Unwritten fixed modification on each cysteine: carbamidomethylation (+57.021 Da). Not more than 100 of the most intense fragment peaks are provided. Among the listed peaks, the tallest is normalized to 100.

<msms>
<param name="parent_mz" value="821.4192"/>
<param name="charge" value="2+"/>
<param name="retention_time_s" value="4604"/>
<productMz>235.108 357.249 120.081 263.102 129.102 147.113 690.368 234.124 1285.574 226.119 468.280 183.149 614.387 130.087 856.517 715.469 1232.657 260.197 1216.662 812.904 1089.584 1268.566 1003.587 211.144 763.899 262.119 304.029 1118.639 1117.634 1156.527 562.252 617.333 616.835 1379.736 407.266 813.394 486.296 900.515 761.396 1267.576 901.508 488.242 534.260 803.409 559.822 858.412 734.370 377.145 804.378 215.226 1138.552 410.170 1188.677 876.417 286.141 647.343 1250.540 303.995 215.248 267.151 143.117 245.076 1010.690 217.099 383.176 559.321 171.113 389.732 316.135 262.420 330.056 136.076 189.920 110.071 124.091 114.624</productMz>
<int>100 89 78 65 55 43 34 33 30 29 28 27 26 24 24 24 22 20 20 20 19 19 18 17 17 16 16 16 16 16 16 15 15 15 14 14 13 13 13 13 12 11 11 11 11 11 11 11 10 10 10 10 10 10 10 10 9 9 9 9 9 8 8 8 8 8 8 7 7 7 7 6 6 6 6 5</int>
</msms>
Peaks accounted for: 147.113 (y1) | 260.197 (y2) | 357.249 (y3) | 486.296 (y4) | 614.387 (y5) | 856.517 (y7) | 1003.587 (y8) | 1117.634 (y9) | 559.321 (y9²⁺) | 1232.657 (y10) | 616.835 (y10²⁺) | 1379.736 (y11) | 690.368 (y11²⁺) | 763.899 (y12²⁺) | 263.102 (b2) | 410.170 (b3) | 1285.574 (b10) | 129.102 (y1-H2O) | 130.087 (y1-NH3) | 468.280 (y4-H2O) | 1267.576 (b10-H2O) | 1268.566 (b10-NH3) | 235.108 (a2) | 812.904 (precursor-NH3²⁺) | 183.149 (int. PI-CO) | 211.144 (int. PI) | 234.124 (int. NF-CO) | 262.119 (int. NF) | 377.145 (int. FDN) | 120.081 (Imm-F) | 559.822 (y9²⁺ 13C) | 617.333 (y10²⁺ 13C) | 1118.639 (y9 13C)
ID: N[Deamidated]FFDNFNKKEPIK
Assignment confidence: 99%
Chemical formula: C77H112N18O22
Monoisotopic mass: 1640.8199 Da
Error: +2.4 ppm
Explained intensity: 67%
Cleavages seen: 11 of 12
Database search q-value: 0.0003
Protein's organism: Helicobacter cinaedi
Measured neutral mass: 1640.824 Da

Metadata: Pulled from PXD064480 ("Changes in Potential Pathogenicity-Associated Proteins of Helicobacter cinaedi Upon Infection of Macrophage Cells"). Sample organism: Helicobacter cinaedi CCUG 18818 = ATCC BAA-847. The sample: strain: ATCC BAA-847. The protease here was trypsin. Tandem mass spectra were obtained on Q Exactive HF.